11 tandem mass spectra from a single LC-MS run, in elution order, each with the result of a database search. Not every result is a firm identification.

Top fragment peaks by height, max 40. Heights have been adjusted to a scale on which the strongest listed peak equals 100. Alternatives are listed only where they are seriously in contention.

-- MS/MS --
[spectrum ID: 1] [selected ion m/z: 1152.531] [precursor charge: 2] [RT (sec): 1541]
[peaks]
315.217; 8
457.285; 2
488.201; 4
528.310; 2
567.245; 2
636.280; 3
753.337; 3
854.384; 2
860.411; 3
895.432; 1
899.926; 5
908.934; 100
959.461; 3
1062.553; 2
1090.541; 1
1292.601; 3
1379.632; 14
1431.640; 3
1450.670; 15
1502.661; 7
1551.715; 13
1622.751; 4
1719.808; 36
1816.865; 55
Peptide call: AAEDTPPATASSDSS[Formyl]STTAAAAPAK (0.10); else AAEDTPPATASSDSSS[Formyl]TTAAAAPAK (0.10); else AAEDTPPATASSDS[Formyl]SSTTAAAAPAK (0.10)
The peaks do not settle the modification site.
Neutral mass: 2303.047 Da
Annotated peaks (top candidate): {"y5": 457.285, "y6": 528.310, "y12": 1090.541, "y14": 1292.601, "y15": 1379.632, "y16": 1450.670, "y17": 1551.715, "y18": 1622.751, "y19": 1719.808, "y19^2": 860.411, "y20": 1816.865, "y20^2": 908.934, "y21^2": 959.461, "b5": 488.201, "b8": 753.337, "b9": 854.384, "y20-18^2": 899.926, "b6-18": 567.245}

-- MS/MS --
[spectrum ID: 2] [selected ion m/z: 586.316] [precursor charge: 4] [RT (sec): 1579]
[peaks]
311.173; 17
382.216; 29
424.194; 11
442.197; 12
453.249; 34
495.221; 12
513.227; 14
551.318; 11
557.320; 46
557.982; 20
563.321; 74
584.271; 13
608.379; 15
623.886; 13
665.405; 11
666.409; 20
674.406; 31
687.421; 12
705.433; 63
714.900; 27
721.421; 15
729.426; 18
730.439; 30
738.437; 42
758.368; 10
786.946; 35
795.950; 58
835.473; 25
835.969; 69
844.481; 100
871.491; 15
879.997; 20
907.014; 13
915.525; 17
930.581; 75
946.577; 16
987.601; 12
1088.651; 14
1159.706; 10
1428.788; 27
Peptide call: DSPAAAAAPDGATATKP[Oxidation]KPPPIGPK (0.35)
Neutral mass: 2341.235 Da
Annotated peaks: {"y6": 608.379, "y7": 705.433, "y9": 946.577, "y12^2": 623.886, "y13^2": 674.406, "y15^2": 738.437, "y16^2": 795.950, "y17^2": 844.481, "y17^3": 563.321, "y18^2": 879.997, "b5": 442.197, "b7": 584.271, "y13-18^2": 665.405, "y15-18^2": 729.426, "y16-18^2": 786.946, "y17-18^2": 835.473, "y17-17^2": 835.969, "y18-17^2": 871.491, "b6-18": 495.221, "int PAAA": 311.173, "int PAAAAA": 453.249}

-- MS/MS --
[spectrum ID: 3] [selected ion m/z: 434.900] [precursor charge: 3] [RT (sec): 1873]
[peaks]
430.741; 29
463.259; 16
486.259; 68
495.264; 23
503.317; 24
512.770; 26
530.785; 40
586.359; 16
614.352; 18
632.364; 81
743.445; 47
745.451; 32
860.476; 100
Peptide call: ELAEDIES[Formyl]LKK (0.85)
Formula: C56H95N13O22 | Calculated monoisotopic mass: 1301.6715 Da | Matched intensity: 80% | Neutral mass: 1301.678 Da
Annotated peaks: {"y4": 503.317, "y5": 632.364, "y6": 745.451, "y7": 860.476, "y7^2": 430.741, "y8^2": 495.264, "y9^2": 530.785, "y5-18": 614.352, "y8-18^2": 486.259}

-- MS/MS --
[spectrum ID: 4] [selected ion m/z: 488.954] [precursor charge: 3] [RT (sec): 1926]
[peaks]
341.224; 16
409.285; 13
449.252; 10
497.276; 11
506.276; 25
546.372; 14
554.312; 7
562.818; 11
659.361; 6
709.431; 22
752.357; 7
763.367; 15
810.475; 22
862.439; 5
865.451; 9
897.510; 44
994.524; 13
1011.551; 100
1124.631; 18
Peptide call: LNLINSTYK[Carbamidomethyl]TLK (0.65); else LNLINSTYKTLK[Carbamidomethyl] (0.05)
The peaks do not settle the modification site.
Neutral mass: 1463.840 Da
Annotated peaks (top candidate): {"y4": 546.372, "y5": 709.431, "y6": 810.475, "y7": 897.510, "y7^2": 449.252, "y8": 1011.551, "y8^2": 506.276, "y9": 1124.631, "y9^2": 562.818, "b3": 341.224, "y8-17": 994.524, "y8-18^2": 497.276, "y9-17^2": 554.312}

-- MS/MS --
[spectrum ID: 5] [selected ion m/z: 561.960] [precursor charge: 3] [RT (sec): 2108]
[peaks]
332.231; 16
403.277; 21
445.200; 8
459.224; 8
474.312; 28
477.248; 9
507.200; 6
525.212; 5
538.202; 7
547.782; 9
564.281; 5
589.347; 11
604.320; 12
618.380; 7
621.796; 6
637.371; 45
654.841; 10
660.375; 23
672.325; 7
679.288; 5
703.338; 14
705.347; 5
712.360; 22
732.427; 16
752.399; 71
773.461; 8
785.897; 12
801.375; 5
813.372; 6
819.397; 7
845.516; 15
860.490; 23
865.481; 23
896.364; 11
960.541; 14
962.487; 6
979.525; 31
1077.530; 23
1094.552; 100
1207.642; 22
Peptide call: LFDTIDNLDYAAK[Carbamidomethyl]K (0.70); else LFDTIDNLDYAAKK[Carbamidomethyl] (0.05)
The peaks do not settle the modification site.
Neutral mass: 1682.858 Da
Annotated peaks (top candidate): {"y2": 332.231, "y4": 474.312, "y5": 637.371, "y6": 752.399, "y7": 865.481, "y8": 979.525, "y9": 1094.552, "y9^2": 547.782, "y10": 1207.642, "y10^2": 604.320, "y11^2": 654.841, "y12^2": 712.360, "y13^2": 785.897, "b6": 705.347, "b7": 819.397, "y8-17": 962.487, "y9-17": 1077.530, "b4-18": 459.224, "b7-18": 801.375}

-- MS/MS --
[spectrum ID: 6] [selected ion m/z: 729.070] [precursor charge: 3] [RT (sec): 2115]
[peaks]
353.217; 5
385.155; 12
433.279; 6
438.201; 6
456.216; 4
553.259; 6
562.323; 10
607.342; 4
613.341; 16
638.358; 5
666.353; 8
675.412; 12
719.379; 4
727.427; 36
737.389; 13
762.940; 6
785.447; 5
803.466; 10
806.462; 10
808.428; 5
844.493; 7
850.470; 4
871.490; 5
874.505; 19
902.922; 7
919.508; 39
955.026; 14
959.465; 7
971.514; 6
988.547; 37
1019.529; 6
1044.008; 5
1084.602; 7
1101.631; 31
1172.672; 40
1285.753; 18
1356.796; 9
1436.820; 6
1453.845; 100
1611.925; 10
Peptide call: LYAPESAPALALNAQIEK[Carbamidomethyl]TK (0.65); else LYAPESAPALALNAQIEKTK[Carbamidomethyl] (0.05)
The peaks do not settle the modification site.
Neutral mass: 2184.188 Da
Annotated peaks (top candidate): {"y3": 433.279, "y4": 562.323, "y5": 675.412, "y6": 803.466, "y7": 874.505, "y8": 988.547, "y9": 1101.631, "y10": 1172.672, "y11": 1285.753, "y12": 1356.796, "y13": 1453.845, "y13^2": 727.427, "y14^2": 762.940, "y15": 1611.925, "y15^2": 806.462, "y17^2": 919.508, "y17^3": 613.341, "y18^2": 955.026, "y8-17": 971.514, "y9-17": 1084.602, "y13-17": 1436.820}

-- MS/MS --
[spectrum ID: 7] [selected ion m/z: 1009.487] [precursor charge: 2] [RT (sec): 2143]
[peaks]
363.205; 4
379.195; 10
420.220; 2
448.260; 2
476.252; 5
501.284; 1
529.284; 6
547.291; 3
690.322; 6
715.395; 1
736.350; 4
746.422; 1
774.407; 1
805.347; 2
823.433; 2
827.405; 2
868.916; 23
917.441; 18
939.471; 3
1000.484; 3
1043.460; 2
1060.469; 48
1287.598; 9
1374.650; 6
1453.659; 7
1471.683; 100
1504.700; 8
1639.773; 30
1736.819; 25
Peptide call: [Formyl]-VGPPPAPSGGLPGTDNSDQAR (0.90)
Formula: C84H132N26O32 | Calculated monoisotopic mass: 2016.9501 Da | Matched intensity: 92% | Neutral mass: 2016.959 Da
Annotated peaks: {"y6": 690.322, "y7": 805.347, "y10": 1060.469, "y13": 1287.598, "y15": 1471.683, "y15^2": 736.350, "y17": 1639.773, "y18": 1736.819, "y18^2": 868.916, "y19^2": 917.441, "b4": 379.195, "b5": 476.252, "b6": 547.291, "y15-18": 1453.659, "b6-18": 529.284, "b10-18": 827.405, "a5": 448.260, "precursor-18^2": 1000.484, "int PPPA": 363.205}

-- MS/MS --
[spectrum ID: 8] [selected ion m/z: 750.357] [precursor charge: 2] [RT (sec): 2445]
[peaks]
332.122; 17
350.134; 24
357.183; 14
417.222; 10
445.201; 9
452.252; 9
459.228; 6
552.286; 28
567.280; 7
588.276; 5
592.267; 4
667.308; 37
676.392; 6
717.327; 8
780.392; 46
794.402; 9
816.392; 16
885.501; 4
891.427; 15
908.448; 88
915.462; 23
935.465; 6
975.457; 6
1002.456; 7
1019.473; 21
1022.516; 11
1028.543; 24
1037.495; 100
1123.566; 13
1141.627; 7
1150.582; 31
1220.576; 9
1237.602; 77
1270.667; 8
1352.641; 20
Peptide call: FDSLEQLDE[Methyl]FSR (0.70); else FDSLEQLDEFSR[Methyl] (0.15)
The peaks do not settle the modification site.
Protein: Cytochrome b559 subunit alpha (psbE, P56779) | Neutral mass: 1498.699 Da
Annotated peaks (top candidate): {"y4": 552.286, "y5": 667.308, "y6": 780.392, "y7": 908.448, "y8": 1037.495, "y9": 1150.582, "y10": 1237.602, "y11": 1352.641, "b3": 350.134, "b5": 592.267, "y7-17": 891.427, "y8-18": 1019.473, "y9-17^2": 567.280, "y10-17": 1220.576, "b3-18": 332.122, "b4-18": 445.201, "b7-17": 816.392}

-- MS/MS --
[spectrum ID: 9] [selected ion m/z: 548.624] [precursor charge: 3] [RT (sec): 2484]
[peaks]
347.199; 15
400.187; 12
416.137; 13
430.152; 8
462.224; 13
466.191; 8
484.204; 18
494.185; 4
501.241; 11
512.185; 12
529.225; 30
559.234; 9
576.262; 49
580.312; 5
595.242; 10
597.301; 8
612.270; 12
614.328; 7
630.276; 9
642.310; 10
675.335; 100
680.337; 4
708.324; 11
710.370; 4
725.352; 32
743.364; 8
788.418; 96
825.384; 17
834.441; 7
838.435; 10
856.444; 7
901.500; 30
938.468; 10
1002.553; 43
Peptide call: IGNN[Deamidated]EITILVNDAEK (0.50); else IGN[Deamidated]NEITILVNDAEK (0.45)
The peaks do not settle the modification site.
Protein: ATP synthase epsilon chain, chloroplastic (atpE, P09468) | Neutral mass: 1642.850 Da
Annotated peaks (top candidate): {"y3": 347.199, "y4": 462.224, "y5": 576.262, "y6": 675.335, "y7": 788.418, "y8": 901.500, "y9": 1002.553, "b4": 400.187, "b5": 529.225, "b6": 642.310, "b7": 743.364, "b8": 856.444, "y5-17": 559.234, "y11-17^2": 614.328, "b7-18": 725.352, "b8-18": 838.435}

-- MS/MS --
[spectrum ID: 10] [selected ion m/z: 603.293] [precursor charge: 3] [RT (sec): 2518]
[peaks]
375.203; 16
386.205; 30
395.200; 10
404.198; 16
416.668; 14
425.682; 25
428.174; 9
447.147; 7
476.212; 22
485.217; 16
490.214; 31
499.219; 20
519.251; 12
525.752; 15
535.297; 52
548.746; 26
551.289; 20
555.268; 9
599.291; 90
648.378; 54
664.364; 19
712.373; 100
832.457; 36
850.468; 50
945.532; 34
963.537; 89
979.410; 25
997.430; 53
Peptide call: EEKNPIDFVLGFM[Oxidation]TK with an aluminium ion in place of three protons (+23.958 Da) (unlocalised) (0.40)
Neutral mass: 1806.857 Da
Annotated peaks: {"y3": 395.200, "y5": 599.291, "y6": 712.373, "b7^2": 425.682, "b8": 997.430, "b8^2": 499.219, "y5-64": 535.297, "y6-64": 648.378, "b8-18": 979.410, "b8-18^2": 490.214}

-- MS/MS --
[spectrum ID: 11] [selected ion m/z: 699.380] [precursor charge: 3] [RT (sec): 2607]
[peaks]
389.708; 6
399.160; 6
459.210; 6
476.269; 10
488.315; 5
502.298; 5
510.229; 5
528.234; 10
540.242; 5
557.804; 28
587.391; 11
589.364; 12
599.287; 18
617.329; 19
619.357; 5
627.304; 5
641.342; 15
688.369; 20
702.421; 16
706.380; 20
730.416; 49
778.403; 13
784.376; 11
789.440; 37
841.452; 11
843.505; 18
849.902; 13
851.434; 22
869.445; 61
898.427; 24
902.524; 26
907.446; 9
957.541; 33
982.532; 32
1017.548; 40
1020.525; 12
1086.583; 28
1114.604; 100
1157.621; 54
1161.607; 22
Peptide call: none found
Neutral mass: 2095.118 Da

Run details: This one is from Arabidopsis thaliana. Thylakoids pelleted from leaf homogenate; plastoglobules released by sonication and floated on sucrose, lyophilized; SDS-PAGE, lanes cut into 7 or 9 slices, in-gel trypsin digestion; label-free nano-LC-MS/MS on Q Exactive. Sample conditions: strain: Col-0; time: 2.5 weeks growth; medium: soil, 16 hour photoperiod. The sample was digested using trypsin. The mass spectrometer used for acquisition was Q Exactive.